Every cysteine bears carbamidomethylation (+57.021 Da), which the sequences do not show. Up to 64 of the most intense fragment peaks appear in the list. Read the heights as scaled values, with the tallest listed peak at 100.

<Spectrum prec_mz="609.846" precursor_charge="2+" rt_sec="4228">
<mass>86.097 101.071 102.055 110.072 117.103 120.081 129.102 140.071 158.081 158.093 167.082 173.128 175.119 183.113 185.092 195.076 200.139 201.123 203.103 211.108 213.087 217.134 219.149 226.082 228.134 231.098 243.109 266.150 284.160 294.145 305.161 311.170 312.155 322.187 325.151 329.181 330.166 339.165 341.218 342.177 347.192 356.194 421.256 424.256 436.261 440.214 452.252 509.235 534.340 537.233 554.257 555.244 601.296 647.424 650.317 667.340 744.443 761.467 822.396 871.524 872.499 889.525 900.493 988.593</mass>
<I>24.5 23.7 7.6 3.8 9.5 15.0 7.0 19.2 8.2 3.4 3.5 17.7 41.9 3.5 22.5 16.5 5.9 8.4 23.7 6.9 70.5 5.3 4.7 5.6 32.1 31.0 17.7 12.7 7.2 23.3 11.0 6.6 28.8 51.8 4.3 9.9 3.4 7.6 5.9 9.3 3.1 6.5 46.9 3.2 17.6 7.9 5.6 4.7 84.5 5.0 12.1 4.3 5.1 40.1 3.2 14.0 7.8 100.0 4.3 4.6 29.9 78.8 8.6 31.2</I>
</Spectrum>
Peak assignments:
175.119	y1
322.187	y2
421.256	y3
534.340	y4
647.424	y5
761.467	y6
889.525	y7
988.593	y8
231.098	b2
330.166	b3
158.093	y1-NH3
305.161	y2-NH3
744.443	y6-NH3
872.499	y7-NH3
213.087	b2-H2O
312.155	b3-H2O
440.214	b4-H2O
554.257	b5-H2O
555.244	b5-NH3
667.340	b6-H2O
102.055	a1
203.103	a2
173.128	int(TV-CO)
183.113	int(TV-H2O)
200.139	int(VQ-CO)
201.123	int(TV)
228.134	int(VQ)
243.109	int(QN)
311.170	int(TVQ-H2O)
329.181	int(TVQ)
341.218	int(NIL)
342.177	int(VQN)
356.194	int(QNI)
86.097	Imm-L/I
101.071	Imm-Q
120.081	Imm-F
Peptide matches:
- ETVQNILVFR (confidence 0.99)
Modified residues: none
Molecular formula: C55H91N15O16
Theoretical neutral mass: 1217.6768 Da
Explained intensity: 80%
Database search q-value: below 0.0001
Stretches of unproven order: E1-T2

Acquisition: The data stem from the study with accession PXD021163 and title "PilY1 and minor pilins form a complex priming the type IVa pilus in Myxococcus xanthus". The sample was prepared from Myxococcus xanthus DK 1622. Conditions of this sample: strain: DK1622 derivative. Enzyme: trypsin. Tandem mass spectra were obtained on Q Exactive.